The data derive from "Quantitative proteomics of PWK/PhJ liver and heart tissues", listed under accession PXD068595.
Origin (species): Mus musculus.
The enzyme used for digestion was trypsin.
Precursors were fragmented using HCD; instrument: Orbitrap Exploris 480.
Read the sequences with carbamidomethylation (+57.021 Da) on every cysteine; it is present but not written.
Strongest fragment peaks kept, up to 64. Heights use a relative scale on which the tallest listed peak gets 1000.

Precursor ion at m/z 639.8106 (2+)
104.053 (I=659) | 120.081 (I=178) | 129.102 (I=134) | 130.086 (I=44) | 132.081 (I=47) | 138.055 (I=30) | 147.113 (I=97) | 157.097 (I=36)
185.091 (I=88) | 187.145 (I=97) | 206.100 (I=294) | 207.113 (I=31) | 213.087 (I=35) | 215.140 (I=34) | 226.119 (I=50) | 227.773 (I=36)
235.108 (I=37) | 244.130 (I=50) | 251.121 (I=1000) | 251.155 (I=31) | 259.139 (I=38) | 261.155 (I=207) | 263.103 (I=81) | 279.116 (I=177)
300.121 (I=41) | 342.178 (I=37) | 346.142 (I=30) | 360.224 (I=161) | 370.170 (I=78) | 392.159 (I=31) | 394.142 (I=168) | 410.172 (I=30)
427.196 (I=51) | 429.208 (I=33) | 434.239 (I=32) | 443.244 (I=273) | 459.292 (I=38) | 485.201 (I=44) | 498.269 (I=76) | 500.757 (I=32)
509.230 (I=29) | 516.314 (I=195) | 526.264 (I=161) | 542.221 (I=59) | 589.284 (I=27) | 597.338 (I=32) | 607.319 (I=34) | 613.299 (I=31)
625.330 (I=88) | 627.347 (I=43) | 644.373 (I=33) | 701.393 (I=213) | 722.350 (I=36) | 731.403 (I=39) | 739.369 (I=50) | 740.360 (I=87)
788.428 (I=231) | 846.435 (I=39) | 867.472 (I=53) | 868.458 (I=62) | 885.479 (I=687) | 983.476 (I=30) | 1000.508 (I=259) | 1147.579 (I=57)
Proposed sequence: MFDPSGQGVVNK
Conf.: 99%
Modified residues: none
Chemical formula: C55H87N15O18S
Calculated monoisotopic mass: 1277.6074 Da
Precursor error: -0.6 ppm
Bonds covered: 11 of 11
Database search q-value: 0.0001
Protein: Myosin regulatory light chain 2, atrial isoform (Myl7, Q9QVP4)
Measured neutral mass: 1277.607 Da
Peak annotations:
* 147.11 = y1
* 261.16 = y2
* 360.22 = y3
* 459.29 = y4
* 516.31 = y5
* 644.37 = y6
* 701.39 = y7
* 788.43 = y8
* 885.48 = y9
* 443.24 = y9 2+
* 1000.51 = y10
* 500.76 = y10 2+
* 1147.58 = y11
* 279.12 = b2
* 394.14 = b3
* 129.10 = y1-H2O
* 130.09 = y1-NH3
* 244.13 = y2-NH3
* 627.35 = y6-NH3
* 867.47 = y9-H2O
* 868.46 = y9-NH3
* 434.24 = y9-H2O 2+
* 983.48 = y10-NH3
* 251.12 = a2
* 157.10 = GV internal
* 185.09 = PS internal
* 213.09 = DP internal
* 235.11 = FD-CO internal
* 263.10 = FD internal
* 300.12 = DPS internal
* 342.18 = GQGV internal
* 370.17 = PSGQ internal
* 427.20 = PSGQG internal
* 526.26 = PSGQGV internal
* 104.05 = M immonium
* 120.08 = F immonium